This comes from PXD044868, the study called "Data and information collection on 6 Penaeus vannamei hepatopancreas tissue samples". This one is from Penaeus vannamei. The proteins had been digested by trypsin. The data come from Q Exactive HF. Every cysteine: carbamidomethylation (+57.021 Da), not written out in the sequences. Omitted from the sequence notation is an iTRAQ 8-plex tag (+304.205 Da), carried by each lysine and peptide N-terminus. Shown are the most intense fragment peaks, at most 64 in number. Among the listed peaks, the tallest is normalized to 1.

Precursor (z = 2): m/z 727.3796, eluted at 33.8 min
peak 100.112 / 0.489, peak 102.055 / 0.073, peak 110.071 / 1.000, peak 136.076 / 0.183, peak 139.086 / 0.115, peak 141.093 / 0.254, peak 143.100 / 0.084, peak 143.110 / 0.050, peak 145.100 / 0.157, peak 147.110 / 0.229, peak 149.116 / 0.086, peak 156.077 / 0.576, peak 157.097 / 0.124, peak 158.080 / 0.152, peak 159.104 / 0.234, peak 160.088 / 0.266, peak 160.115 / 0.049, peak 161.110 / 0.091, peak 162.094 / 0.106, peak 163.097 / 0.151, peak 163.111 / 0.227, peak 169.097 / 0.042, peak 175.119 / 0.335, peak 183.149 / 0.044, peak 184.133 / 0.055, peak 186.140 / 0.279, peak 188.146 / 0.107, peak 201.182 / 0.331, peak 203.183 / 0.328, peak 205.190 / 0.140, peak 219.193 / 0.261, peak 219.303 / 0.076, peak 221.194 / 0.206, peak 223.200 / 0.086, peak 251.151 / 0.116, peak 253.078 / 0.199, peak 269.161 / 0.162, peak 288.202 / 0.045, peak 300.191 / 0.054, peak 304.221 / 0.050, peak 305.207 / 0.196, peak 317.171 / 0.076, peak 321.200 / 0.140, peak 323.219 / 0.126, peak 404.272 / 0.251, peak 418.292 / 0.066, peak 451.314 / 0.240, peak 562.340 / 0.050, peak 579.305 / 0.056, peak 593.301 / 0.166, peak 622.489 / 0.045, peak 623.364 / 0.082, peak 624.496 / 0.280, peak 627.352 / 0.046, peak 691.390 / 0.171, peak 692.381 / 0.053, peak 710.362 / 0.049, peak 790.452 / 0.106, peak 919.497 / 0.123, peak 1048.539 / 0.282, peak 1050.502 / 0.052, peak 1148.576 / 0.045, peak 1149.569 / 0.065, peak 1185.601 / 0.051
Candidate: VSAEVEEHLH [almost certain]
Chemical formula: C56[13C]7H100N17[15N]O21 | Monoisotopic mass: 1452.7516 Da | Precursor mass error: -4.8 ppm | Cleavages seen: 8 of 9 | Precursor neutral mass: 1452.745 Da | Peptide ends: one end was not made by the enzyme | Order taken from the database: S2-A3
Peak annotations: immonium E (102.06); immonium H (110.07); y1 (156.08); y2-H2O (251.15); y2 (269.16); b1 (404.27); b3 (562.34); b8²⁺ (593.30); b4 (691.39); b5 (790.45); b6 (919.50); b7 (1048.54); y9 (1050.50); b8 (1185.60)